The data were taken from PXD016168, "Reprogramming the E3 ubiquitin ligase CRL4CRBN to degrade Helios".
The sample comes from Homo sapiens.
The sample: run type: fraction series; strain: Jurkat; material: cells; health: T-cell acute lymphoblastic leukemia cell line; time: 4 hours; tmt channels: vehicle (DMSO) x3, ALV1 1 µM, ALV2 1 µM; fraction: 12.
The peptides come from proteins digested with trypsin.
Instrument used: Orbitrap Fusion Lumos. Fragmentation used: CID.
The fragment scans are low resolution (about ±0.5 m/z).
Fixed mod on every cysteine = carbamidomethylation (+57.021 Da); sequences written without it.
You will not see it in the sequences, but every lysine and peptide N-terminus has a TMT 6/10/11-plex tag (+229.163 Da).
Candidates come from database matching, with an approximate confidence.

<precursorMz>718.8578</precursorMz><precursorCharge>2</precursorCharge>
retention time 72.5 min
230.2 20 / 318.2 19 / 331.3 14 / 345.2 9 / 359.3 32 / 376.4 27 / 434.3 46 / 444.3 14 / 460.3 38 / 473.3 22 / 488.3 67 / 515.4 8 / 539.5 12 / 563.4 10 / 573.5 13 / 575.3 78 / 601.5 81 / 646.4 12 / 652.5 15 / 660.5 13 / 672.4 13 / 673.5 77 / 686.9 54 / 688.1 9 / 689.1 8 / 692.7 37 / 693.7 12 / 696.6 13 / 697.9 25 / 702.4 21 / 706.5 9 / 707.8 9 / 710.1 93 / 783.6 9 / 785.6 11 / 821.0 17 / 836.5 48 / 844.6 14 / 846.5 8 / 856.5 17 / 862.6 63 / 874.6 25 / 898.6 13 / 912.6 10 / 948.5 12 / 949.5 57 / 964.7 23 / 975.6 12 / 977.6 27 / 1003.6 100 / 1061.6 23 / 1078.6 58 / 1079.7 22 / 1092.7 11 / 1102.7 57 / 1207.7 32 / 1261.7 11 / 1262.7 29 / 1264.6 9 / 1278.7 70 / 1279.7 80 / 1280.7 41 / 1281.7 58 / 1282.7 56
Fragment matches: 434.3 y3 +VCR | 563.4 y4 +E | 836.5 y6 +LC | 949.5 y7 +I | 1078.6 y8 +E | 359.3 b1 +E | 488.3 b2 +E | 601.5 b3 +I | 874.6 b5 +LC | 1003.6 b6 +E | 1102.7 b7 +V | 1262.7 b8 +C | 318.2 y2-17 | 856.5 b5-18 | 331.3 a1 | 460.3 a2 | 573.5 a3 | 846.5 a5 | 975.6 a6 | 710.1 precursor-18(2+) | 1079.7 y8 M+1
Ranking: {"EEILCEVCR": "99%"}
Mods: only the fixed ones | Elemental formula: C56[13C]4H102N15[15N]O20S2 | Calculated monoisotopic mass: 1435.7002 Da | Explained intensity: 43% | Bonds covered: 7 of 8 | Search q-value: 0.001 | Protein's organism: Homo sapiens